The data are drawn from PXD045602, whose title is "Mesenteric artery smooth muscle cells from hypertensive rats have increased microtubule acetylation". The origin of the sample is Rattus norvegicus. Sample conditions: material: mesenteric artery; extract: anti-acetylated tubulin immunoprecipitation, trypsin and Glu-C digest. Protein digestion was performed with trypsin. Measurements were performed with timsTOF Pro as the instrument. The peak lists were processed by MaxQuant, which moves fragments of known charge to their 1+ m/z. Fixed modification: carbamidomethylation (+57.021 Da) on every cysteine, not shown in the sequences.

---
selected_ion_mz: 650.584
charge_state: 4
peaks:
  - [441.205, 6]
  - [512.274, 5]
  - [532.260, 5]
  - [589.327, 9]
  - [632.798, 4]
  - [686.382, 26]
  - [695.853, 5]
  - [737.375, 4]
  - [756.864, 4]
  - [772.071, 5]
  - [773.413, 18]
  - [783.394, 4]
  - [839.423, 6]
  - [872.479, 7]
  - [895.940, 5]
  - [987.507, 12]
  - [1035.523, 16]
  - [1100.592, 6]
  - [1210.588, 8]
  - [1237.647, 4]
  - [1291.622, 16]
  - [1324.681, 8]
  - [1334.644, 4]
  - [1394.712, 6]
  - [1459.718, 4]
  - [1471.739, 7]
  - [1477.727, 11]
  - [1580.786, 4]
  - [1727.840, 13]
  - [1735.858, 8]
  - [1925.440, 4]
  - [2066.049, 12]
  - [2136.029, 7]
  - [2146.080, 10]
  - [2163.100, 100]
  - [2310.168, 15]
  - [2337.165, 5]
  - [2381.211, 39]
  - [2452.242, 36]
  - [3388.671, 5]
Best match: FAAFPTTKTYFSHIDVSPGSAQVK - confident
Modifications: none
Formula: C121H179N29O35
Theoretical neutral mass: 2598.3118 Da
Intensity explained: 71%
Bond coverage: 15 of 23
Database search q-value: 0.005
Neutral mass: 2598.307 Da
Termini: one end was not made by the enzyme
Peak assignments: 441.205 is internal-PGSAQ, 589.327 is y6, 686.382 is y7, 773.413 is y8, 872.479 is y9, 987.507 is y10, 1100.592 is y11, 1237.647 is y12, 1324.681 is y13, 1471.739 is y14, 1727.840 is b15, 1735.858 is y16, 2066.049 is y19, 2146.080 is y20-NH3, 2163.100 is y20, 2310.168 is y21, 2381.211 is y22, 2452.242 is y23